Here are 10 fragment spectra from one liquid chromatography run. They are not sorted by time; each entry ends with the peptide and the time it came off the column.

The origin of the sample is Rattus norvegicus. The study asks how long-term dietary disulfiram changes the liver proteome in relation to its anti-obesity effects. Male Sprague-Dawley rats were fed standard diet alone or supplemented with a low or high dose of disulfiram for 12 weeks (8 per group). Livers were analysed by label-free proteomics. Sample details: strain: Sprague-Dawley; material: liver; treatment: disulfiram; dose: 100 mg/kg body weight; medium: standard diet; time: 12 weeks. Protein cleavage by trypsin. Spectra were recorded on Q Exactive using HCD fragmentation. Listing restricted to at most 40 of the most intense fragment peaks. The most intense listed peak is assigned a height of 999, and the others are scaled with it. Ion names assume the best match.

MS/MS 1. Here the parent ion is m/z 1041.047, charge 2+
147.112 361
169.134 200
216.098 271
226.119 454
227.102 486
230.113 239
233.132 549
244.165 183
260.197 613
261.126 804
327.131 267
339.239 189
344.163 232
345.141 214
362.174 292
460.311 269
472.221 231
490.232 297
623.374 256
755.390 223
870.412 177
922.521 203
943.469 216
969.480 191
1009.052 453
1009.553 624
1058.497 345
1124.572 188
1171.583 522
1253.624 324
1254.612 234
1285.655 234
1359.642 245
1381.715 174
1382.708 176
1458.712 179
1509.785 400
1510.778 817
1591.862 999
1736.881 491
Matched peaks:
- 147.112: y1
- 226.119: int. QP
- 230.113: int. TQ
- 233.132: a2
- 260.197: y2
- 261.126: b2
- 339.239: int. PLK
- 344.163: b3-H2O
- 362.174: b3
- 460.311: y4
- 472.221: b4-H2O
- 490.232: b4
- 623.374: y5
- 922.521: y8
- 1124.572: y10
- 1253.624: y11
- 1359.642: b12
- 1381.715: y12
- 1382.708: y12 13C
- 1458.712: b13
- 1591.862: y14
ID: M[Oxidation]LTQPLKESDAEVYSIIK
Confidence in the match: 0.99
Elution time: 104.6 minutes

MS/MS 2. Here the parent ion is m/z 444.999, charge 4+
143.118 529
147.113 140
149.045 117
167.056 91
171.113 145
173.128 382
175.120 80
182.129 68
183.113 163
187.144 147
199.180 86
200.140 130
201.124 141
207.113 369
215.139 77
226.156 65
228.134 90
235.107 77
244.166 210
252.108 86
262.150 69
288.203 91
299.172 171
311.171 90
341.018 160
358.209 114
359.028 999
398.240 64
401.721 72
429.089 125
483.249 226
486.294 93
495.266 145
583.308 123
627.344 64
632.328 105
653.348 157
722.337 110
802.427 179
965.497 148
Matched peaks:
- 143.118: a2
- 147.113: y1
- 171.113: b2
- 226.156: y2-H2O
- 244.166: y2
- 299.172: b3
- 358.209: y3
- 398.240: b4
- 401.721: y7²⁺
- 483.249: y8²⁺
- 495.266: y4
- 583.308: y10²⁺
- 632.328: y5
- 802.427: y7
- 965.497: y8
ID: GIQVTLSIYGLHHNPK
Confidence in the match: 0.99
Elution time: 92.3 minutes

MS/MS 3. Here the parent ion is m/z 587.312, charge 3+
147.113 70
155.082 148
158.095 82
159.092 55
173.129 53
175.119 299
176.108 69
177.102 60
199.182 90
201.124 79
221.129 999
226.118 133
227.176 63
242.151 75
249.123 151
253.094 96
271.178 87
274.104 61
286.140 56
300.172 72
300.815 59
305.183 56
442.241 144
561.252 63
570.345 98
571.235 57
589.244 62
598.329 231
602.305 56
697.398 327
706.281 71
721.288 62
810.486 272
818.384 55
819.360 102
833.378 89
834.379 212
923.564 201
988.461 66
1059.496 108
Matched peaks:
- 147.113: y1
- 199.182: int. LL-CO
- 201.124: y2-NH3
- 221.129: a2
- 227.176: int. LL
- 249.123: b2
- 274.104: int. TDG
- 286.140: int. DGL
- 305.183: y3
- 442.241: y4
- 598.329: y6
- 697.398: y7
- 810.486: y8
- 923.564: y9
ID: TFSDTDGLLIVGVHSAK
Confidence in the match: 0.99
Elution time: 105.1 minutes

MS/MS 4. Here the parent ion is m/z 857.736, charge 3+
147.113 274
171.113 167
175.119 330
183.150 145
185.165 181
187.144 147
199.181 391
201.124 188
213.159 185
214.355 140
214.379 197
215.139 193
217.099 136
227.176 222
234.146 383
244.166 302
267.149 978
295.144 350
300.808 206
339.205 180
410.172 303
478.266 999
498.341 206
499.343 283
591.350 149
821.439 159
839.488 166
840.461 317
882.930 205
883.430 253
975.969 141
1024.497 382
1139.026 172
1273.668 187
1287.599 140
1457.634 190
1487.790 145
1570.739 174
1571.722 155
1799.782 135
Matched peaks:
- 147.113: y1
- 234.146: y2
- 267.149: a2
- 295.144: b2
- 410.172: b3
- 478.266: y4
- 591.350: y5
- 821.439: y7
- 882.930: y15²⁺
- 883.430: y15²⁺ 13C
- 975.969: y16²⁺
- 1024.497: y17²⁺
- 1139.026: y19²⁺
ID: FFDNPWGFQNRPEDTELPFSK
Confidence in the match: 0.99
Elution time: 130.8 minutes

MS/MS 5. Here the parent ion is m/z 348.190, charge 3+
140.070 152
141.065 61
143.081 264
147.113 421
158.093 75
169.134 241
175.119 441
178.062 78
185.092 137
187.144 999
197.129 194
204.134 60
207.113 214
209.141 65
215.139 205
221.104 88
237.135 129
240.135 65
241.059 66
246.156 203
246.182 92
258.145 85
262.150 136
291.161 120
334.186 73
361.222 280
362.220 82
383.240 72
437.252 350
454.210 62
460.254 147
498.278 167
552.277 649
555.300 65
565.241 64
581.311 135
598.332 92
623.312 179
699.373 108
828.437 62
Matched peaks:
- 147.113: y1
- 187.144: a2
- 197.129: b2-H2O
- 215.139: b2
- 246.182: y2
- 383.240: y3
- 581.311: y5-NH3
- 598.332: y5
- 699.373: y6
ID: TLETNTHVK
Confidence in the match: 0.99
Elution time: 27.2 minutes

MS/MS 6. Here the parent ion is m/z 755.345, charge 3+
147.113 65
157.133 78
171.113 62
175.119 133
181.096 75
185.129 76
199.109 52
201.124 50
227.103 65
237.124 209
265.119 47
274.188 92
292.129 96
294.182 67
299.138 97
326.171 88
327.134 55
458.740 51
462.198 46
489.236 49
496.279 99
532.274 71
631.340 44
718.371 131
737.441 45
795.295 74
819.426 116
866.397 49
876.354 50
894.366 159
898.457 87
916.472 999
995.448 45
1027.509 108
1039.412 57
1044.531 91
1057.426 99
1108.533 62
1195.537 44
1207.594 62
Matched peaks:
- 171.113: int. PT-CO
- 175.119: y1
- 181.096: int. PT-H2O
- 199.109: int. PT
- 227.103: int. PE
- 237.124: a2
- 265.119: b2
- 274.188: y2
- 292.129: int. YQ
- 299.138: int. YY-CO
- 326.171: int. PEV
- 327.134: int. YY
- 458.740: y8²⁺
- 489.236: int. PEVY
- 532.274: y4
- 631.340: y5
- 718.371: y6
- 795.295: b7
- 819.426: y7
- 876.354: b8-H2O
- 894.366: b8
- 898.457: y8-H2O
- 916.472: y8
- 1027.509: y9-NH3
- 1039.412: b9-H2O
- 1044.531: y9
- 1057.426: b9
- 1207.594: y10
ID: TYGC[Carbamidomethyl]SPEVYYQPTSVEEVR
Confidence in the match: 0.99
Elution time: 92.5 minutes

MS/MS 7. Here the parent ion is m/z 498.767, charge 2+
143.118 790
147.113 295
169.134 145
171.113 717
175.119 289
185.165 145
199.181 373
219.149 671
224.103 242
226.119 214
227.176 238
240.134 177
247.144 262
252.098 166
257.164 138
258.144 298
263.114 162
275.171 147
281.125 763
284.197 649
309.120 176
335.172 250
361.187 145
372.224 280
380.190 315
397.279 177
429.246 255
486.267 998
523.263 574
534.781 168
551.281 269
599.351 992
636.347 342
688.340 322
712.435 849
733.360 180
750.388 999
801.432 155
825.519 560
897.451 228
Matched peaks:
- 175.119: y1
- 219.149: a2
- 247.144: b2
- 361.187: b3
- 523.263: y4
- 636.347: y5
- 733.360: y6-NH3
- 750.388: y6
- 897.451: y7
ID: VFNLGQYR
Confidence in the match: 0.99
Likely interfering peptide: AVILIGGPQK/2 at m/z 498.32, with y1 147.113, b2 171.113, y2 275.171, b3 284.197, y3 372.224, b4 397.279, y4 429.246, y5 486.267, y6 599.351, y7 712.435, y8 825.519
Elution time: 79.2 minutes

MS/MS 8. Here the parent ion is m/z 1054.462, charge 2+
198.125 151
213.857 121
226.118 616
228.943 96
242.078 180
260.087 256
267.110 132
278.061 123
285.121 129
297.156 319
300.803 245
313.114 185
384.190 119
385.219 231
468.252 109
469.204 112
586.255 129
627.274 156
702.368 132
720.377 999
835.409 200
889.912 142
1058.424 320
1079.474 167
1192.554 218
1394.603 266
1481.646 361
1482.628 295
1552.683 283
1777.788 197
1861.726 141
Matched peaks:
- 198.125: int. PQ-CO
- 226.118: int. PQ
- 242.078: b3-H2O
- 260.087: b3
- 297.156: int. APQ
- 313.114: b4-H2O
- 384.190: int. SAPQ
- 385.219: y3
- 468.252: y4-H2O
- 627.274: b7
- 702.368: y6-H2O
- 720.377: y6
- 835.409: y7
- 1079.474: y9
- 1192.554: y10
- 1394.603: y12
- 1481.646: y13
- 1552.683: y14
- 1777.788: y16
ID: GDSAPQASSDLEDDPHTHTK
Confidence in the match: 0.99
Elution time: 38.1 minutes

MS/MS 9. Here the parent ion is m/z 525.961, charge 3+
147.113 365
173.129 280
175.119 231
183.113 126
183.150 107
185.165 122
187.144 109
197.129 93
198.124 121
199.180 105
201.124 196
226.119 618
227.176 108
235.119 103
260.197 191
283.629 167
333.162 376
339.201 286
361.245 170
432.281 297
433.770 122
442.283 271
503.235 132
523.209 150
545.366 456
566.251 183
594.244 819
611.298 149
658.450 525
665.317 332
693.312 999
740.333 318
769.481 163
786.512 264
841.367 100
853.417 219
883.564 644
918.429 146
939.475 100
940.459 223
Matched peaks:
- 147.113: y1
- 197.129: int. VP
- 198.124: a3
- 199.180: int. LI-CO
- 226.119: b3
- 227.176: int. LI
- 235.119: int. PH
- 260.197: y2
- 339.201: int. PQL
- 361.245: y3
- 432.281: y4
- 433.770: y8-NH3²⁺
- 442.283: y8²⁺
- 523.209: b5
- 545.366: y5
- 566.251: a6
- 594.244: b6
- 658.450: y6
- 665.317: a7
- 693.312: b7
- 769.481: y7-NH3
- 786.512: y7
- 883.564: y8
- 918.429: b9
ID: AGPHC[Carbamidomethyl]AVPQLIATLK
Confidence in the match: 0.99
Elution time: 98.9 minutes

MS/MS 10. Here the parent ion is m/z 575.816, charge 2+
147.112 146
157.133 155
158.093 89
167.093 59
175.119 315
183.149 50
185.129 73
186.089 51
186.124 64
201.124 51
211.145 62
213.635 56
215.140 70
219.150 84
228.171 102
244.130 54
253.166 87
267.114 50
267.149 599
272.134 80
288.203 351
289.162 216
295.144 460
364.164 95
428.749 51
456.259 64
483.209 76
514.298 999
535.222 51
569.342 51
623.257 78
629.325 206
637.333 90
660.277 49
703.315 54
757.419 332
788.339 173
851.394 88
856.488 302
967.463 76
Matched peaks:
- 158.093: y1-NH3
- 175.119: y1
- 228.171: int. VK
- 244.130: int. KD
- 267.149: a2
- 288.203: y2
- 295.144: b2
- 428.749: y7²⁺
- 514.298: y4
- 629.325: y5
- 637.333: b5
- 757.419: y6
- 856.488: y7
ID: FFVKDPEIR
Confidence in the match: 0.99
Elution time: 74.5 minutes